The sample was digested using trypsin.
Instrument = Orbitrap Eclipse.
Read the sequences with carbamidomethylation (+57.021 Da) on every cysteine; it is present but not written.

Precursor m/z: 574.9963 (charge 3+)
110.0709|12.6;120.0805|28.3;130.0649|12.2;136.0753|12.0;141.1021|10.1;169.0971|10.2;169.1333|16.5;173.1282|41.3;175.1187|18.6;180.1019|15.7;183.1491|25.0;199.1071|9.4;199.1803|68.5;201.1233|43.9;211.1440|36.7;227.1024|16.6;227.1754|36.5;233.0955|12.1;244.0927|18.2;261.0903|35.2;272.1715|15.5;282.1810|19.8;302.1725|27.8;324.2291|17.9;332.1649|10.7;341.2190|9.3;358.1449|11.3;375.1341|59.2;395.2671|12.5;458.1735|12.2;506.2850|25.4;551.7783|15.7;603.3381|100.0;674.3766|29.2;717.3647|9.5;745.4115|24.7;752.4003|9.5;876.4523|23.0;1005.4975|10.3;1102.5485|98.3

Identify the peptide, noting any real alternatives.
- LLAPLLPEMAAPPHPR, probability 0.99

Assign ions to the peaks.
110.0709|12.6 immonium H;120.0805|28.3 ?;130.0649|12.2 ?;136.0753|12.0 ?;141.1021|10.1 int(AP-CO);169.0971|10.2 int(AP);169.1333|16.5 ?;173.1282|41.3 ?;175.1187|18.6 y1;180.1019|15.7 ?;183.1491|25.0 int(PL-CO);199.1071|9.4 int(PE-CO);199.1803|68.5 a2;201.1233|43.9 ?;211.1440|36.7 int(PL);227.1024|16.6 int(PE);227.1754|36.5 b2;233.0955|12.1 int(EM-CO);244.0927|18.2 ?;261.0903|35.2 int(EM);272.1715|15.5 y2;282.1810|19.8 int(LAP);302.1725|27.8 y5^2+;324.2291|17.9 int(PLL);332.1649|10.7 ?;341.2190|9.3 ?;358.1449|11.3 int(PEM);375.1341|59.2 ?;395.2671|12.5 b4;458.1735|12.2 ?;506.2850|25.4 y4;551.7783|15.7 y10^2+;603.3381|100.0 y5;674.3766|29.2 y6;717.3647|9.5 ?;745.4115|24.7 y7;752.4003|9.5 ?;876.4523|23.0 y8;1005.4975|10.3 y9;1102.5485|98.3 y10

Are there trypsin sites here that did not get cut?
No site was missed.

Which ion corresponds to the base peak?
What appears at m/z 603.3381 is y5, namely the last 5 residues (PPHPR), charge 1+.

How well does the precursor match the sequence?
Error in ppm: +1.2 (calculated m/z 574.9956).

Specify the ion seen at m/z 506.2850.
m/z 506.2850 = y4; the last 4 residues (PHPR), charge 1+.